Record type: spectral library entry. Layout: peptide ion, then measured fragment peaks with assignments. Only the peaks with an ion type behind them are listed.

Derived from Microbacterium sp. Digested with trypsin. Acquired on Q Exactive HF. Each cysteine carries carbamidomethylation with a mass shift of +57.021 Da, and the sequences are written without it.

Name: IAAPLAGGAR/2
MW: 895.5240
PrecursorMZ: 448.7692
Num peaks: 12
70.066 43 immonium P
86.097 89 immonium L/I
157.134 38 a2
183.149 17 internal PL-28
185.129 100 b2
211.144 13 internal PL
321.191 17 y7^2
360.199 11 y4
431.235 62 y5
544.317 30 y6
641.374 64 y7
712.415 14 y8
How sure: firm, 99%

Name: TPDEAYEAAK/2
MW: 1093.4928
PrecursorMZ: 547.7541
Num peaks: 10
129.102 75 y1-18
171.113 85 a2
199.108 33 b2
213.087 36 internal PD
289.186 33 y3
497.228 39 y9^2
581.297 24 y5
652.336 28 y6
781.377 32 y7
896.399 100 y8
How sure: firm, 99%

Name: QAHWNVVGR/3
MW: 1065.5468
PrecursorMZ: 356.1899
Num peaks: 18
84.045 12 immonium Q-17
110.072 58 immonium H
158.093 21 y1-17
159.092 46 immonium W
175.119 49 y1
209.104 9 internal AH
215.114 23 y2-17
232.141 96 y2
319.154 13 b3-18
320.134 53 b3-17
331.208 100 y3
337.165 8 b3
430.276 11 y4
506.215 11 b4-17
527.297 7 y5-17
544.318 29 y5
620.255 36 b5-17
730.404 18 y6
How sure: firm, 99%